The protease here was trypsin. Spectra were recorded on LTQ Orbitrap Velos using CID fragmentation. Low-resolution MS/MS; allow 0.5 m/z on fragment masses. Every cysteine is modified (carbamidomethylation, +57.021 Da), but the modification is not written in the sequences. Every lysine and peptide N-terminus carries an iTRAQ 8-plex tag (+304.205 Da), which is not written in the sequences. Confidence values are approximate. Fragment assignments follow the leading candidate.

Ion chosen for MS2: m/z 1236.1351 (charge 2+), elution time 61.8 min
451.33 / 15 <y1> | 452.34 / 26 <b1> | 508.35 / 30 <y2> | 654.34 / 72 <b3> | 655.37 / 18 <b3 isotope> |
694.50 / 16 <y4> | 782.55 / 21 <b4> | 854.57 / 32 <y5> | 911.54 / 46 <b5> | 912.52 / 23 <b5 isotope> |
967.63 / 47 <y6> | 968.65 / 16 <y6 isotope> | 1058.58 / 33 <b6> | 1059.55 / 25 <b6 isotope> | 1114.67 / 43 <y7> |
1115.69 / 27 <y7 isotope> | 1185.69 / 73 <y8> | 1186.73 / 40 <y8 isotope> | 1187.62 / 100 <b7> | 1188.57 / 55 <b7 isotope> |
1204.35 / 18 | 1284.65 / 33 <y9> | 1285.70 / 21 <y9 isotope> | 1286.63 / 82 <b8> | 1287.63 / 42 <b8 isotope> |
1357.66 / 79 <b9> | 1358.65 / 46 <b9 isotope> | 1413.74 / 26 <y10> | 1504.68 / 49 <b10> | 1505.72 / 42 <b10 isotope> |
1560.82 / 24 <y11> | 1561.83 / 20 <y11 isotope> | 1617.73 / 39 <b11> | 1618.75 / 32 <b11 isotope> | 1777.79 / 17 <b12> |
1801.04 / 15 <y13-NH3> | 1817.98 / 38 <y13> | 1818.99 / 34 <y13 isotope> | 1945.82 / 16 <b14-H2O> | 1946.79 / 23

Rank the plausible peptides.
FSDQEFEVAFLCSVGK 99%